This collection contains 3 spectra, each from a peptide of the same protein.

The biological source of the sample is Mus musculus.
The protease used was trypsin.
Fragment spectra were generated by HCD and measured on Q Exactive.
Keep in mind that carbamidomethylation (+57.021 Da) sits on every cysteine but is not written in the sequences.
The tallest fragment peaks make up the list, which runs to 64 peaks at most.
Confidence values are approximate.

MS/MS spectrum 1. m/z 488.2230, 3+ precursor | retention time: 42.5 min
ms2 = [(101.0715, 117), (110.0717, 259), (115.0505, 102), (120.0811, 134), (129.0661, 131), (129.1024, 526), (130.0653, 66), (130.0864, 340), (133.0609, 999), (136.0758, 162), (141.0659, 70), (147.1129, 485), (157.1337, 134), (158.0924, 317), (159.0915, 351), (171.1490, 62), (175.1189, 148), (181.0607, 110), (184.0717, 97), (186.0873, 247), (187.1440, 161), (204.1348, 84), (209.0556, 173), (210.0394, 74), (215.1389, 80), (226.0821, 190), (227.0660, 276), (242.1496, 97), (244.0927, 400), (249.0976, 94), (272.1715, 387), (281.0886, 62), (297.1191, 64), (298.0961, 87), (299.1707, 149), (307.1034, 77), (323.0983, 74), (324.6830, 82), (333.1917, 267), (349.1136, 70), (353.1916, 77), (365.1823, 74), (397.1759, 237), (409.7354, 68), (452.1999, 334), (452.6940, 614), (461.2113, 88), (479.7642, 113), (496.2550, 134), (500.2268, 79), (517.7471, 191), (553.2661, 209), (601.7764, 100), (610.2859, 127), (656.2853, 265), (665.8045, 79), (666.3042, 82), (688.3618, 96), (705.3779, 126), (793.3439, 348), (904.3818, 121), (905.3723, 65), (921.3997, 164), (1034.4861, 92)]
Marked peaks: {"147.1129": "y1", "333.1917": "y2", "496.2550": "y3", "656.2853": "y4", "793.3439": "y5", "397.1759": "y5++", "921.3997": "y6", "1034.4861": "y7", "517.7471": "y7++", "553.2661": "y8++", "610.2859": "y9++", "244.0927": "b2", "129.1024": "y1-H2O", "130.0864": "y1-NH3", "904.3818": "y6-NH3", "452.6940": "y6-NH3++", "601.7764": "y9-NH3++", "665.8045": "y10-NH3++", "226.0821": "b2-H2O", "227.0660": "b2-NH3", "158.0924": "int(NA-CO)", "186.0873": "int(NA)", "242.1496": "int(LQ)", "298.0961": "int(HC)", "299.1707": "int(NAL)", "101.0715": "imm. Q", "110.0717": "imm. H", "136.0758": "imm. Y", "159.0915": "imm. W", "666.3042": "y10-NH3++ iso1"}
Proposed peptide: DQNALQHCYWK, almost certain

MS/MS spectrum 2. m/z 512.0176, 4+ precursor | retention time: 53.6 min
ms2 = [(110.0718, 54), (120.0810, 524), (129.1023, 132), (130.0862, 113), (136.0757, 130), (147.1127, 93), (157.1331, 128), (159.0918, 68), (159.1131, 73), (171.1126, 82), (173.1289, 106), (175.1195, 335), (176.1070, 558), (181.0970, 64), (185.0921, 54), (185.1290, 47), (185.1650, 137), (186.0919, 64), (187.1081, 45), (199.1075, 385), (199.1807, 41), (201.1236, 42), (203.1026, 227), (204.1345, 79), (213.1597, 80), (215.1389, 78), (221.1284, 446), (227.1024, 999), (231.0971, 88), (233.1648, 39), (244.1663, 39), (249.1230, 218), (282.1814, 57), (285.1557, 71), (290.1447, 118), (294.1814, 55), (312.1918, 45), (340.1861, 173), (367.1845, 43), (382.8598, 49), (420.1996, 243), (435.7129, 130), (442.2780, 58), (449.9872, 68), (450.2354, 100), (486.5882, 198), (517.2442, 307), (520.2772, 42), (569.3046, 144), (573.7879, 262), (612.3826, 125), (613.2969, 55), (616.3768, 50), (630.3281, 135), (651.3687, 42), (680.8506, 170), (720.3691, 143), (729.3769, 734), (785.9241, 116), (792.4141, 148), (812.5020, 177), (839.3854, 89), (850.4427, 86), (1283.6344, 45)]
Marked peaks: {"175.1195": "y1", "290.1447": "y2", "367.1845": "y6++", "435.7129": "y7++", "517.2442": "y8++", "573.7879": "y9++", "382.8598": "y9+++", "630.3281": "y10++", "680.8506": "y11++", "729.3769": "y12++", "486.5882": "y12+++", "785.9241": "y13++", "850.4427": "y14++", "449.9872": "y15++++", "249.1230": "b2", "720.3691": "y12-H2O++", "221.1284": "a2", "171.1126": "int(TP-CO)", "181.0970": "int(TP-H2O)", "199.1075": "int(TP)", "215.1389": "int(TL)", "227.1024": "int(PE)", "294.1814": "int(IPT-H2O)", "312.1918": "int(IPT)", "340.1861": "int(PEI)", "651.3687": "int(PEIPTL)", "110.0718": "imm. H", "120.0810": "imm. F", "136.0757": "imm. Y", "450.2354": "y15++++ iso1"}
Proposed peptide: FTPEIPTLLYHGTREDR, almost certain

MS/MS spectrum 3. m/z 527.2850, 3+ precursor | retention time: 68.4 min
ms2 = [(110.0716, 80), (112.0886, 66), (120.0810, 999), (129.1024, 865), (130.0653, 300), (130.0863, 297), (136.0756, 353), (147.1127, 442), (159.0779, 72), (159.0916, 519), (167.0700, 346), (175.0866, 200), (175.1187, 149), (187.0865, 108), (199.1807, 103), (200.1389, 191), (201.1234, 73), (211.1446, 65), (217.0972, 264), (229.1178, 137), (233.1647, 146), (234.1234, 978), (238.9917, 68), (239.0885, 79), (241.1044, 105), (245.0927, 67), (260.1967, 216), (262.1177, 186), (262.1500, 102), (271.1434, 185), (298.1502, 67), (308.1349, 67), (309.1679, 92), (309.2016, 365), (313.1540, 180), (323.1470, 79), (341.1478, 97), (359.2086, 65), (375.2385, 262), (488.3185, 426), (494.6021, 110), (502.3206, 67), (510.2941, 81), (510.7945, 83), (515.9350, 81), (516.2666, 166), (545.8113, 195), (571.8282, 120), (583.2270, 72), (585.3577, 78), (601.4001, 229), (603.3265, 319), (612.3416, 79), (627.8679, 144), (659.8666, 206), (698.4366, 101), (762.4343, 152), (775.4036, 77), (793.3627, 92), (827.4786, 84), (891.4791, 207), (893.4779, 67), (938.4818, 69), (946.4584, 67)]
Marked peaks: {"147.1127": "y1", "260.1967": "y2", "502.3206": "y4", "762.4343": "y6", "891.4791": "y7", "510.2941": "y8++", "545.8113": "y9++", "603.3265": "y10++", "659.8666": "y11++", "262.1177": "b2", "129.1024": "y1-H2O", "130.0863": "y1-NH3", "585.3577": "y5-CH4SO", "627.8679": "y11-CH4SO++", "245.0927": "b2-NH3", "234.1234": "a2", "120.0810": "imm. F", "510.7945": "y8++ iso1"}
Proposed peptide: NFLDAKELM[Oxidation]ELLK, almost certain

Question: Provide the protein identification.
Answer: Lymphocyte-specific helicase (Hells, Q60848).

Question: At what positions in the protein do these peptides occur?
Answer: FTPEIPTLLYHGTREDR (276-292), DQNALQHCYWK (322-332), NFLDAKELMELLK (747-759).

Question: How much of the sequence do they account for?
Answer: Of the 821 residues in the protein, the peptides cover 41, or 5%.